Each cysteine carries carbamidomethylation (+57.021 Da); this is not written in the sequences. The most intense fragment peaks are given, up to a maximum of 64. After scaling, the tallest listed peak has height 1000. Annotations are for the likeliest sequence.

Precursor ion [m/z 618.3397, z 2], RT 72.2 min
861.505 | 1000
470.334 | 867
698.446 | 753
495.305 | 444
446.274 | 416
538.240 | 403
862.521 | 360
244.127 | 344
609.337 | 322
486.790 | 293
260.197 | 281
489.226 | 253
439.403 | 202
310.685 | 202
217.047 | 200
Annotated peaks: 260.197 y2 +LK, 470.334 y4 +PL, 698.446 y6 +VE, 861.505 y7 +Y, 495.305 y8++ +K, 486.790 y8-NH3++, 609.337 precursor-H2O++, 244.127 int(DK)
Peptide call: MDKYVEPLLK, probability 99%
PTMs: none; Molecular formula: C57H94N12O16S; Precursor mass error: +1.4 ppm; Matched intensity: 68%; Bonds covered: 5 of 9; Protein match: C-terminal fumarate hydratase, class I (fumX, O67590); Residues whose order the peaks leave open: M1-D2, V5-E6, P7-L8, L9-K10

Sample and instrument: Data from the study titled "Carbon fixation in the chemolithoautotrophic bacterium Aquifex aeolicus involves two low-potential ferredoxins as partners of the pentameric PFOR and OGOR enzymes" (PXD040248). This sample is of Aquifex aeolicus origin. Conditions of this sample: strain: VF5; material: cells; medium: SME mineral medium with H2/CO2 and thiosulfate; time: late exponential phase; extract: soluble fraction. The protease used was trypsin. Instrument and fragmentation method: Q Exactive, HCD.